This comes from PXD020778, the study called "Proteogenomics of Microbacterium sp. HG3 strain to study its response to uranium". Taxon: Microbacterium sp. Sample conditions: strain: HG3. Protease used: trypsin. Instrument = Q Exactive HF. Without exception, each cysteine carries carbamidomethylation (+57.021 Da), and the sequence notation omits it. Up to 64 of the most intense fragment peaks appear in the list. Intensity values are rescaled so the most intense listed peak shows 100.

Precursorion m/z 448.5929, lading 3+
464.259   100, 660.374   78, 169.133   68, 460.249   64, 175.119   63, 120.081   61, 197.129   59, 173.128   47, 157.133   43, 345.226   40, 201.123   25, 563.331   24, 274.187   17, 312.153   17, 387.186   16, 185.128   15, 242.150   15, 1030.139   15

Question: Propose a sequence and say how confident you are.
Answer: ALESLGISLDAVR
Match confidence: 0.90
Competing matches: LSELLGAPVAFAR, 0.05

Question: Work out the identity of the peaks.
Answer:
y6 660.37
y4 460.25
y1 175.12
SL-CO internal 173.13
a2 157.13
y3 345.23
SL internal 201.12
y2 274.19
ESLG internal 387.19
b2 185.13

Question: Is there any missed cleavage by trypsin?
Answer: There are none.

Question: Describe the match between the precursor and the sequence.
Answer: We calculate m/z 448.5892, so the error is +8.4 ppm.

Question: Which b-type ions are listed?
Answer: b2.